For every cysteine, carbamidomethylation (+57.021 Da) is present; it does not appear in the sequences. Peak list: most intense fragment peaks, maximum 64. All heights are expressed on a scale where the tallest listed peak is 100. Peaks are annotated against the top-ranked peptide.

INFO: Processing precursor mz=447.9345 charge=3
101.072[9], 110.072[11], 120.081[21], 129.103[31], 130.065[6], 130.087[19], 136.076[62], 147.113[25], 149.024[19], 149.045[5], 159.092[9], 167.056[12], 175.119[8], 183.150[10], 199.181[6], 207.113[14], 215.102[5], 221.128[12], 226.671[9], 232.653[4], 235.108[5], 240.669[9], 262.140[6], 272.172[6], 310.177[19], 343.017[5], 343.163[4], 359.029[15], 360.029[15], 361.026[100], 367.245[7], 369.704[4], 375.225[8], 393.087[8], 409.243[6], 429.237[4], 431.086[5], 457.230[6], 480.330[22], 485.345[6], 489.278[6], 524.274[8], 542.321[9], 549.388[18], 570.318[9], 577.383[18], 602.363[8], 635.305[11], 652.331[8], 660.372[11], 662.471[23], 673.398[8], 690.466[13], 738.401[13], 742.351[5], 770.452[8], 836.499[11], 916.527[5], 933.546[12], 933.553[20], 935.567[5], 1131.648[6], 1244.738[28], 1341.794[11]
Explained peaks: y1 +R = 175.12 | y10 = 1131.65 | b4 = 480.33 | b4++ = 240.67 | a2 = 183.15 | p = 1341.79
Likeliest peptide: IPLRSTGETVLR
Posterior probability: 50%
Other candidates: none found
Measured neutral mass: 1340.782 Da

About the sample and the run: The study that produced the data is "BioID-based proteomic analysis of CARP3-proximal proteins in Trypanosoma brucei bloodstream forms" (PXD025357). The sample was obtained from Trypanosoma brucei. Experimental condition: material: cells; time: bloodstream form. The digestion used trypsin. Mass spectrometer used: Q Exactive. The software merged each recognised isotope cluster into one peak at charge 1.